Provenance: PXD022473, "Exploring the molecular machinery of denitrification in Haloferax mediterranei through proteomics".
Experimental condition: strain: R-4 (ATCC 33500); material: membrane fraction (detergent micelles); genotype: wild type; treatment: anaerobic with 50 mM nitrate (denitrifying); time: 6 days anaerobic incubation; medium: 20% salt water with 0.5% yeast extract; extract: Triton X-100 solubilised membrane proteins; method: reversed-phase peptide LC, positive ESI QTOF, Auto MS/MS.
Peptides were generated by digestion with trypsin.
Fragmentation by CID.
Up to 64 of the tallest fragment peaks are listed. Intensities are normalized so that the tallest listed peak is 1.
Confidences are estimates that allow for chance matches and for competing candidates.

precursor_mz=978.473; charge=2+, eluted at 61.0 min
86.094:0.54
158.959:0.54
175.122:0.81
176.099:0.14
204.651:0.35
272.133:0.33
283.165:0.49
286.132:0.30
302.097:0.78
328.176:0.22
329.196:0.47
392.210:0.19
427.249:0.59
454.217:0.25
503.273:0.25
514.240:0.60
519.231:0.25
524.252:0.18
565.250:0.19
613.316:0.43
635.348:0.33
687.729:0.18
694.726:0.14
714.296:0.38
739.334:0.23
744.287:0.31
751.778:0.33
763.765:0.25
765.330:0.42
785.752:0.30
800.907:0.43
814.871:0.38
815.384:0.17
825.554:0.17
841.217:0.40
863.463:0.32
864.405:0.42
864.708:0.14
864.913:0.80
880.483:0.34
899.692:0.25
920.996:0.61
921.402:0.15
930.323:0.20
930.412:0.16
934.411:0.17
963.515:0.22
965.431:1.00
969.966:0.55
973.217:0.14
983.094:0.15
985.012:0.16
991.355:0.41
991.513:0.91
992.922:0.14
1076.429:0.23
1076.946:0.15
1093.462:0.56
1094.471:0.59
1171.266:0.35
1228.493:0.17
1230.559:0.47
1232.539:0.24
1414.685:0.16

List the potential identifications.
IDVVDALHQPEYTGENR (confidence 0.99)

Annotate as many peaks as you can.
86.09	imm(L/I)
175.12	y1+
272.13	y2-NH3+
427.25	b4+
613.32	b6+
739.33	y6+
814.87	y14++
863.46	b8+
864.41	y15++
864.91	y15++ 13C
965.43	y8+
969.97	parent-NH3++
991.51	b9+
1230.56	y10+
1414.69	y12+

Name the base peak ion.
m/z 965.431 is y8+: the last 8 residues (PEYTGENR), charge 1+.

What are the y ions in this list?
y1, y6, y8, y10, y12, y14 and y15.

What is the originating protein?
Uncharacterized protein (HFX_5081, I3R9K6), residues 3 to 19.